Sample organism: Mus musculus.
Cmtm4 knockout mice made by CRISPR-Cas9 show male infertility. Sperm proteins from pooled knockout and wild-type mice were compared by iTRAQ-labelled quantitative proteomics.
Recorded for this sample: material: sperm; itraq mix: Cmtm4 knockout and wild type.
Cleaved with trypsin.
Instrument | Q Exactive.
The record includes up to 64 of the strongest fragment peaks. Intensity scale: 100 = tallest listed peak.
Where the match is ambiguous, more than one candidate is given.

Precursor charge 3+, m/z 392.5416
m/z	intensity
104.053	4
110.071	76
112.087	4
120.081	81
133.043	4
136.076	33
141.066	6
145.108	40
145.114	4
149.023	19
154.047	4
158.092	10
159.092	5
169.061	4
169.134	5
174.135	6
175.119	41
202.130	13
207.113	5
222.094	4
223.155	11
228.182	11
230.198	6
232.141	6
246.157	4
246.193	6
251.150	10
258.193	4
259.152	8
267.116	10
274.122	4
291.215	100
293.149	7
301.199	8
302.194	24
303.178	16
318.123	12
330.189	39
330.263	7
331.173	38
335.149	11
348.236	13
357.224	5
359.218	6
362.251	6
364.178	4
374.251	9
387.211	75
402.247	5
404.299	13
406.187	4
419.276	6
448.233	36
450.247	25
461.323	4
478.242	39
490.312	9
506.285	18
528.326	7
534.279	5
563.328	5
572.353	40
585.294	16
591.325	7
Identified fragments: y1 +R (175.119), y2 +C(cam) (335.149), y3 +L (448.233), y4 +H (585.294), y4²⁺ (293.149), b1 +(itraq4)-G (202.130), b2 +E (331.173), b3 +F (478.242), b4 +L (591.325), y1-NH3 (158.092), y2-NH3 (318.123), a1 (174.135), a2 (303.178), a3 (450.247), a4 (563.328), int(LH-CO) (223.155), int(LH) (251.150), int(LC(cam)) (274.122), imm. H (110.071), imm. R-NH3 (112.087), imm. F (120.081), imm. C(cam) (133.043), tag ion (145.108)
Likeliest peptide: (itraq4)-GEFLHLC(cam)R (confidence 99%)
Mods: an iTRAQ 4-plex tag on the N-terminus and carbamidomethylation on C7
Theoretical neutral mass: 1174.6039 Da
Intensity explained: 48%
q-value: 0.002
Source protein: THO complex subunit 2 (Thoc2, B1AZI6)
Neutral mass: 1174.603 Da